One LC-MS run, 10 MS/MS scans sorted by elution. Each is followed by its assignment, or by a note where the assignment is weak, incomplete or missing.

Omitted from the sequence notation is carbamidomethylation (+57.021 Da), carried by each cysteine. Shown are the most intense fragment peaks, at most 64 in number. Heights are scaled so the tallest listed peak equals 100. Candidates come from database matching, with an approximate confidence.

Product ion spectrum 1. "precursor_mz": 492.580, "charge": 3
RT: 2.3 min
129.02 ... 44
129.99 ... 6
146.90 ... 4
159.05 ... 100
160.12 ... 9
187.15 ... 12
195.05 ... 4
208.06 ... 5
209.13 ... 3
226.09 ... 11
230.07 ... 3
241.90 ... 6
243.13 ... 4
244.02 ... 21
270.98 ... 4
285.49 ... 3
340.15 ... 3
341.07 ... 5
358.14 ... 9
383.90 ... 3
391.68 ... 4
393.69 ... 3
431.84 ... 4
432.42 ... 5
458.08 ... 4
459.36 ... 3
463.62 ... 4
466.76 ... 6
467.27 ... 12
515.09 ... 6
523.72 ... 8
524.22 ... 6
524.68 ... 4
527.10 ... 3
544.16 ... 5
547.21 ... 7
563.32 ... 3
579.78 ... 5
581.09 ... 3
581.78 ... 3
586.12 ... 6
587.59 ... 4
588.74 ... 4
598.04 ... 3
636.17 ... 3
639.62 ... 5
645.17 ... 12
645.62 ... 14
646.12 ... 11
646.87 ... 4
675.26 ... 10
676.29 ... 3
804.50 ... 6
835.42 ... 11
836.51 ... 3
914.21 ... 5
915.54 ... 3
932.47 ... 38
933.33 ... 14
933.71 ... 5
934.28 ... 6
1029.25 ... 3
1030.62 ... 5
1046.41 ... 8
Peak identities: 547.21: y4 | 675.26: y5 +K | 835.42: y6 +C | 932.47: y7 +P | 466.76: y7++ | 1046.41: y8 +N | 523.72: y8++ | 645.62: y10++ +DK | 187.15: b2 +SV | 544.16: b5 +DKN | 129.02: y1-H2O | 159.05: a2 | 676.29: y5 isotope | 836.51: y6 isotope | 933.33: y7 isotope
Peptide candidates:
  SVDKNPCKDREK (99%)
Backbone bonds with an ion: 6 of 11; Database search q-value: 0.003

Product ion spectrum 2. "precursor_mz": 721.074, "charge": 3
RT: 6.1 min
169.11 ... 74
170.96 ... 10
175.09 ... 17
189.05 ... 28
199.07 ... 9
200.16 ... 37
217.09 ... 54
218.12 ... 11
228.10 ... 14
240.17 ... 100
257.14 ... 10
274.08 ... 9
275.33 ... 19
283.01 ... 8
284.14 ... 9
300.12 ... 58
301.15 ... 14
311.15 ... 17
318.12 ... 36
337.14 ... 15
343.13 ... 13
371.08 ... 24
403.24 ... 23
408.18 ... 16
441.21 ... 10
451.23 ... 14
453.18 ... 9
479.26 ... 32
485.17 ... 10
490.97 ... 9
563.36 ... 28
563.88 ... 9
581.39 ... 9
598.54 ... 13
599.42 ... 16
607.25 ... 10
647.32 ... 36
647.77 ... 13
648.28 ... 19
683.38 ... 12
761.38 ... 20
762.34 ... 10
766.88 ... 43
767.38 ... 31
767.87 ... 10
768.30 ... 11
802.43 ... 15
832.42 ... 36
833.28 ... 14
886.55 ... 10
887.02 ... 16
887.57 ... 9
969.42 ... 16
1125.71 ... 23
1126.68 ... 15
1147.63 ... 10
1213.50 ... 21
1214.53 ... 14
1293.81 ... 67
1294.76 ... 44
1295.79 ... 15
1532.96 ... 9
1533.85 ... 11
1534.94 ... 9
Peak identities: nothing assigned
Peptide candidates: unknown

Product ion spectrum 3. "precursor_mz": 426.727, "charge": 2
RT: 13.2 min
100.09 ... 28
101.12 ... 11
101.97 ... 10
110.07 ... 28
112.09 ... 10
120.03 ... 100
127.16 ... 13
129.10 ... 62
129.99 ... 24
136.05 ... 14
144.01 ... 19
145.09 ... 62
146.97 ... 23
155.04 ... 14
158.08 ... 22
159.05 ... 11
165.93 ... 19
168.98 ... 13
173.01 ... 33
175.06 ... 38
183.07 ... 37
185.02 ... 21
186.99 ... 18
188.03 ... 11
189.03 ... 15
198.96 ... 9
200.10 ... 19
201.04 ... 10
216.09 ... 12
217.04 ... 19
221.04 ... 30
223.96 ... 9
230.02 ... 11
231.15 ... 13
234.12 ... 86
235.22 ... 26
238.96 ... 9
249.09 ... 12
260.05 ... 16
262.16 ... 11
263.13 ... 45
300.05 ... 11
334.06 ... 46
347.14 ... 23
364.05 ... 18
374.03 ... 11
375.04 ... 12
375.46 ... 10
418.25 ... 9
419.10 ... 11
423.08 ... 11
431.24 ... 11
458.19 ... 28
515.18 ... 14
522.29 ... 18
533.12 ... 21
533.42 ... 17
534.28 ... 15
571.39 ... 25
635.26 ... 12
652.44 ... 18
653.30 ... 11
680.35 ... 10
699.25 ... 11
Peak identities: 146.97: y1 +K | 234.12: y2 +S | 347.14: y3 +I | 680.35: y6 +FDA | 173.01: b2 +AT | 129.10: y1-H2O | 216.09: y2-H2O | 217.04: y2-NH3 | 515.18: y5-H2O | 155.04: b2-H2O | 145.09: a2 | 120.03: immonium F
Peptide candidates:
  ATFDAISK (95%)
Backbone bonds with an ion: 4 of 7; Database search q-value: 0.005

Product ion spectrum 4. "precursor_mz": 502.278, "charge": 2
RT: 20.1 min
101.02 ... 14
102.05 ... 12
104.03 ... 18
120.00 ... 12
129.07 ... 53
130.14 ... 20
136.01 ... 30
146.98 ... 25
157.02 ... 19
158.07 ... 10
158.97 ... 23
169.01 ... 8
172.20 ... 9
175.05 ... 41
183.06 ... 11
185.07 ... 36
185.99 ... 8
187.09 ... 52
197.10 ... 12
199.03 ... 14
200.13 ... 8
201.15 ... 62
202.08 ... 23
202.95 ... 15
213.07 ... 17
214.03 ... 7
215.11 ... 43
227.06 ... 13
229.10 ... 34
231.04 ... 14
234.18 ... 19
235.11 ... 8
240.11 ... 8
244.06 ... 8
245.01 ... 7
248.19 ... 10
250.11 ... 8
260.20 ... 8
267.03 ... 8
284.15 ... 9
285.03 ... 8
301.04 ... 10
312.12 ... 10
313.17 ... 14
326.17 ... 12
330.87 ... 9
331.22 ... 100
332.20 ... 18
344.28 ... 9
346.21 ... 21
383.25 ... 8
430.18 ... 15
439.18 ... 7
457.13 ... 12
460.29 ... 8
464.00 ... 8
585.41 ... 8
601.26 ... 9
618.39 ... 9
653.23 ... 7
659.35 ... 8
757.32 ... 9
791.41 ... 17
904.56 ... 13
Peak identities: 146.98: y1 +K | 234.18: y2 +S | 331.22: y3 +P | 430.18: y4 +V | 904.56: y8 | 229.10: b2 +VE | 129.07: y1-H2O | 312.12: b3-H2O | 201.15: a2 | 313.17: y3-H2O or b3-NH3 | 104.03: immonium M
Peptide candidates:
  VETLMVPSK (95%)
Backbone bonds with an ion: 6 of 8; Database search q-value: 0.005

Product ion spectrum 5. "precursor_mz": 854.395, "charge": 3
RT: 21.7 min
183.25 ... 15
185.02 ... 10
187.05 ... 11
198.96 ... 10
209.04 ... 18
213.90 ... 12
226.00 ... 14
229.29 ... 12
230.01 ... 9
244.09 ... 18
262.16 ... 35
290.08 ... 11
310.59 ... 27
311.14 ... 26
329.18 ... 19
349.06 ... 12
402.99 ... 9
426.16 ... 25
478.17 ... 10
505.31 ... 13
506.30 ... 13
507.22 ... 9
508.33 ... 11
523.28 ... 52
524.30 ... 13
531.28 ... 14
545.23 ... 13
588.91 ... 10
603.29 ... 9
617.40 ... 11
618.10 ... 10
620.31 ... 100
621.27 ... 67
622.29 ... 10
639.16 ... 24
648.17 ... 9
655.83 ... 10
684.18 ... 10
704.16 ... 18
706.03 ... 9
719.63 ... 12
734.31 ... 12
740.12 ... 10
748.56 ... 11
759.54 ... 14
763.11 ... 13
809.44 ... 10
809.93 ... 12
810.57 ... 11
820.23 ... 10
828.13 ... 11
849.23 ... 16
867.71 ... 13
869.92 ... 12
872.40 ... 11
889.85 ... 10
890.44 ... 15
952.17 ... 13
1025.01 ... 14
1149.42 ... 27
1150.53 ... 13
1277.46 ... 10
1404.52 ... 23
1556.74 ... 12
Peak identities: nothing assigned
Peptide candidates: no reliable match

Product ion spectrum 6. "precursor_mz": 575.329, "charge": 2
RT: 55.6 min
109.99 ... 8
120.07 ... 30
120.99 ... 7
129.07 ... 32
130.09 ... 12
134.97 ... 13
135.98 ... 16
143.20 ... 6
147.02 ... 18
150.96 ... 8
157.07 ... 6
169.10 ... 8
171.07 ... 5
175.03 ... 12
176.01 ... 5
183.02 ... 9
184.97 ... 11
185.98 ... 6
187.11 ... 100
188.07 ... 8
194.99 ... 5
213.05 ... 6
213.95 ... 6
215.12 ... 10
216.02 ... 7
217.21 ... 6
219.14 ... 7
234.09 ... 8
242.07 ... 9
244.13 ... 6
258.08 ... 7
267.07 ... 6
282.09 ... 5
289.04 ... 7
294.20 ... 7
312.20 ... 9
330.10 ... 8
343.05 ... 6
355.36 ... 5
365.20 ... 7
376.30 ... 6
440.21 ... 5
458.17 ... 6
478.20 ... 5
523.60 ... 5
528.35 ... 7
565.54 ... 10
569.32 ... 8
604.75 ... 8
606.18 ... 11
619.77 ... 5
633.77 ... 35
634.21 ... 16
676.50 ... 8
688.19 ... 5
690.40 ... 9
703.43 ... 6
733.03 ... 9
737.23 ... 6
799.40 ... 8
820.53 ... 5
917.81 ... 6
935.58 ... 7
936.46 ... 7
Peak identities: 147.02: y1 +K | 294.20: y2 +F | 365.20: y3 +A | 478.20: y4 +L | 606.18: y5 +Q | 820.53: y7 +TI | 935.58: y8 +D | 215.12: b2 +TL | 330.10: b3 +D | 129.07: y1-H2O | 312.20: b3-H2O | 187.11: a2 | 120.07: immonium F
Peptide candidates:
  TLDTIQLAFK (95%)
Backbone bonds with an ion: 7 of 9; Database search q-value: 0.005

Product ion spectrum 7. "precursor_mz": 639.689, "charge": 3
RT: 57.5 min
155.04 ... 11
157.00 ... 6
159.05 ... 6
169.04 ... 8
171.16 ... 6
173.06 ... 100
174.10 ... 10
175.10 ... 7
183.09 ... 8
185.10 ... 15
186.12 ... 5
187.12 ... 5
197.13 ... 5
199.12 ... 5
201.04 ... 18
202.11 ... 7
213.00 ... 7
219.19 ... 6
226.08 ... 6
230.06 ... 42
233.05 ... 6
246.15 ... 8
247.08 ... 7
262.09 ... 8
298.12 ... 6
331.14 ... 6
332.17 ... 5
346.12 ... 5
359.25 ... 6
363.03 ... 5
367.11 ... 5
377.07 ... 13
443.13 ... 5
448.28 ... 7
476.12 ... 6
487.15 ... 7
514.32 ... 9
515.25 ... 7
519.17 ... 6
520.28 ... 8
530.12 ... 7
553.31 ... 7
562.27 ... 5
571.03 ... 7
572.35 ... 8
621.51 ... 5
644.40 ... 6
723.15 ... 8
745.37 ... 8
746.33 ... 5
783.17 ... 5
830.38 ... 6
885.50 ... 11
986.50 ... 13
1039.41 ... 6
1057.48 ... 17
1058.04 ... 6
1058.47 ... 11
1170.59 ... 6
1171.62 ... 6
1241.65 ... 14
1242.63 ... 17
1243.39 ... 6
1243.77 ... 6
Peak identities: nothing assigned
Peptide candidates: unassigned

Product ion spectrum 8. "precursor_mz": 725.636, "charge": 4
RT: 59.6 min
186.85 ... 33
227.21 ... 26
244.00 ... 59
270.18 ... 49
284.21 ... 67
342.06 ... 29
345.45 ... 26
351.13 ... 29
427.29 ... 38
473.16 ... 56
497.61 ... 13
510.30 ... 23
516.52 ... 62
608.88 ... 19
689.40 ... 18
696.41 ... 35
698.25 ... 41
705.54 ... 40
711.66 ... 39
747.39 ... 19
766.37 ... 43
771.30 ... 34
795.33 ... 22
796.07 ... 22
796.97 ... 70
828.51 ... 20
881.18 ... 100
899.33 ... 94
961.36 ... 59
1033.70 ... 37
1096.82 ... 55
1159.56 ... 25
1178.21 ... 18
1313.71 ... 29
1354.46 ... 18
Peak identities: nothing assigned
Peptide candidates: no peptide assigned

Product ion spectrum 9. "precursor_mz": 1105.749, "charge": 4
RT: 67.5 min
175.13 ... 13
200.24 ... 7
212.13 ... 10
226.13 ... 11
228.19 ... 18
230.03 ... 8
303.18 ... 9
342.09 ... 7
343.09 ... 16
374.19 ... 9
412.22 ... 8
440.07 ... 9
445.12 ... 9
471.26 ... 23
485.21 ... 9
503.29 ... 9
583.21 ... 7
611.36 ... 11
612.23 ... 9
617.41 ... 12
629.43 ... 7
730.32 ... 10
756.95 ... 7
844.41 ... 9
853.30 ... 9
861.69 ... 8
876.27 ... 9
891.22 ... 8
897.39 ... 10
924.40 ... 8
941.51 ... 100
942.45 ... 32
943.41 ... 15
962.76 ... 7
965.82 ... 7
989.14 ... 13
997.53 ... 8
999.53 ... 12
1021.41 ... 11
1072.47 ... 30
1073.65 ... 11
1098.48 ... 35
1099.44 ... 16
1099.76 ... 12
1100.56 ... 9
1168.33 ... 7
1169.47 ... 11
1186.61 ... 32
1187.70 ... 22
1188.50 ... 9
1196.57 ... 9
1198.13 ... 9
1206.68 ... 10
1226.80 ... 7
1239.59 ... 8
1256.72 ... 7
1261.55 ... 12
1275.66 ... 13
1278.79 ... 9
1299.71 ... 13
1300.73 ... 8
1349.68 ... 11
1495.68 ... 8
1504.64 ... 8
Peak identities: nothing assigned
Peptide candidates: no confident match

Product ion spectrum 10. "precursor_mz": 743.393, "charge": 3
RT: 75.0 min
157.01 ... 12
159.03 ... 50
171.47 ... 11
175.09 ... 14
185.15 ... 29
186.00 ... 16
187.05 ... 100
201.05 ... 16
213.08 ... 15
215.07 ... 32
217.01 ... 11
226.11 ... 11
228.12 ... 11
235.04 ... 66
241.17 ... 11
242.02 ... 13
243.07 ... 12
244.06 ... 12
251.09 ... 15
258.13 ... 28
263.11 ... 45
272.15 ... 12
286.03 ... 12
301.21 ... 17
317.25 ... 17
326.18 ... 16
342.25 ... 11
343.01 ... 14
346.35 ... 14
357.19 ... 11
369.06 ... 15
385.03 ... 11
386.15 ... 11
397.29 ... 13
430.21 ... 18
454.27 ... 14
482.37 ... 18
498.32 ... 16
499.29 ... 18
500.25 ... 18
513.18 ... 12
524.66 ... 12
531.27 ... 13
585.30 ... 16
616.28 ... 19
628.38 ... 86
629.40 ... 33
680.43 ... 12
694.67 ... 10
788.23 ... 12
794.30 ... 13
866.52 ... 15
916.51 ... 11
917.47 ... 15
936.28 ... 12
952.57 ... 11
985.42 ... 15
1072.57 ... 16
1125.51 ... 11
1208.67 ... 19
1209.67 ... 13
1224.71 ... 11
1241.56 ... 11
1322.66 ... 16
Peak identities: nothing assigned
Peptide candidates: unidentified

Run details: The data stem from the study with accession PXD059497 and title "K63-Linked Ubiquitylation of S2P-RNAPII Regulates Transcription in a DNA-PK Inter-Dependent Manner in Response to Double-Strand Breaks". Sampled organism(s): Homo sapiens. The sample: strain: U2OS; material: cell lysate immunoprecipitate; treatment: neocarzinostatin; time: 2 h; antibody: control IgG; extract: immunoprecipitation, on-bead digestion. The digest was prepared with trypsin. MS2 spectra: HCD, acquired on Orbitrap Fusion Lumos. Fragment masses are of low resolution, good to about 0.5 m/z.